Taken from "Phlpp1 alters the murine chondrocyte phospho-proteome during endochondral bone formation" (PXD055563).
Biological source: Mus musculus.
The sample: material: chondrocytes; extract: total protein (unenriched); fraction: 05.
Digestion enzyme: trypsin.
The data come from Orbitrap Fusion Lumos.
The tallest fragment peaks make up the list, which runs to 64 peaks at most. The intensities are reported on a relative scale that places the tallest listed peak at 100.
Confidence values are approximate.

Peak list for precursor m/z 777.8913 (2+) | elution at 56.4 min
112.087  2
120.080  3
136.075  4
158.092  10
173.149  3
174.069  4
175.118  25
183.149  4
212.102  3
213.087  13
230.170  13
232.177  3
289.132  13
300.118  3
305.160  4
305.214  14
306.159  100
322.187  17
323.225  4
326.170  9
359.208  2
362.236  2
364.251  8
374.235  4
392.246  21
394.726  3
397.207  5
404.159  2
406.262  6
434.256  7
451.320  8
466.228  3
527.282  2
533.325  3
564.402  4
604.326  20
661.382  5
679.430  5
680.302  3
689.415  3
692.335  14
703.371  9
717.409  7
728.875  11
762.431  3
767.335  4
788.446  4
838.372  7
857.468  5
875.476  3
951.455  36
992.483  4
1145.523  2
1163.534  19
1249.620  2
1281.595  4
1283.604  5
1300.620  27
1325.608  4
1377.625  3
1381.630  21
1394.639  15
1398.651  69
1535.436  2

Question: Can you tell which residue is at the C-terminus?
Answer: Arginine, i.e. R.

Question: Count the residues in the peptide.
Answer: 12 residues in total.

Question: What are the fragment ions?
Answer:
175.118 y1+
306.159 y2+
680.302 y6+
767.335 y7+
838.372 y8+
951.455 y9+
1163.534 y11+
392.246 b1+
604.326 b3+
717.409 b4+
788.446 b5+
875.476 b6+
1249.620 b10+
158.092 y1-NH3+
289.132 y2-NH3+
404.159 y3-NH3+
1145.523 y11-H2O+
857.468 b6-H2O+
364.251 a1+
689.415 a4+
213.087 PD internal
326.170 PDI internal
397.207 PDIA internal
112.087 imm(R-NH3)
305.214 intact tag

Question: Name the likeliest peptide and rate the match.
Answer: [+304.2071]-SPDIASASTDMR, 99%

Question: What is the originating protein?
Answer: Cordon-bleu protein-like 1 (Cobll1, Q3UMF0), residues 521 to 532.

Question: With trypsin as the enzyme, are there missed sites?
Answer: It has none.

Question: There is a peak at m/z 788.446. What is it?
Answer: The peak at m/z 788.446 is the ion b5+, which here means the first 5 residues (SPDIA), charge 1+.

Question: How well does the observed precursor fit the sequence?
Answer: With a calculated m/z of 777.8913, the error comes to 0.0 ppm.